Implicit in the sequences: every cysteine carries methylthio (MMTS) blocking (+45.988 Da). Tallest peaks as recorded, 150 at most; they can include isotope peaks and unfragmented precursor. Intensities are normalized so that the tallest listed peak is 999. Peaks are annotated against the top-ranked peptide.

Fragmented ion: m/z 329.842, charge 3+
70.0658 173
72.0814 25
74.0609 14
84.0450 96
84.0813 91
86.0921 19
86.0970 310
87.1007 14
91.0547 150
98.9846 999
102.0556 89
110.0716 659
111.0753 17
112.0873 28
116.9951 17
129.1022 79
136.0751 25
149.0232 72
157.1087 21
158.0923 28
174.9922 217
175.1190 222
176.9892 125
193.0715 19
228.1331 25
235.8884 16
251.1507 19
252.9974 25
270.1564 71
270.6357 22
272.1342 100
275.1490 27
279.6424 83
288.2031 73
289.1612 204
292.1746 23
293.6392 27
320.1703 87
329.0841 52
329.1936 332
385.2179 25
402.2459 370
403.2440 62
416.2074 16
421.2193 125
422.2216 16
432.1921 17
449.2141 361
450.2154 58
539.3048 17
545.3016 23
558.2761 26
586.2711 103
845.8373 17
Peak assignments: y(1) 175.1190; y(2) 289.1612; y(3) 402.2459; y(4) 539.3048; y(4) 2+ 270.1564; y(6) 2+ 416.2074; b(2) 320.1703; b(3) 449.2141; b(4) 586.2711; b(4) 2+ 293.6392; y(1)-H2O 157.1087; y(1)-NH3 158.0923; y(2)-NH3 272.1342; y(3)-NH3 385.2179; b(3)-NH3 432.1921; a(2) 292.1746; a(3) 421.2193; a(4) 558.2761; internal LN 228.1331; internal HL 251.1507; imm. E-H2O 84.0450; imm. L/I 86.0970; imm. E 102.0556; imm. H 110.0716; imm. R-NH3 112.0873; imm. Y 136.0751; imm. L/I 13C 87.1007; imm. H 13C 111.0753; a(3) 13C 422.2216; b(3) 13C 450.2154
Ranking:
1. RYEHLNR (99%)
Mods: none; Share of listed intensity explained: 54%; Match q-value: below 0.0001; Order not fixed by the main ion series: none

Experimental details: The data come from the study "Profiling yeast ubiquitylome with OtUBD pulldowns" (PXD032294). The sample was sourced from Saccharomyces cerevisiae. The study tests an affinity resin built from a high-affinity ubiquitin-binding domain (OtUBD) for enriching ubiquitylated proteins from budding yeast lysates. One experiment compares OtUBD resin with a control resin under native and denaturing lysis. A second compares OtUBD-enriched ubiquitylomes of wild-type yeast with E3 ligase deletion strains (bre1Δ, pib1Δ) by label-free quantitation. Sample conditions: material: whole cell lysate, affinity pulldown eluate; medium: YPD; time: mid-exponential phase. The protein sample was treated with trypsin for digestion. Instrument | Q Exactive.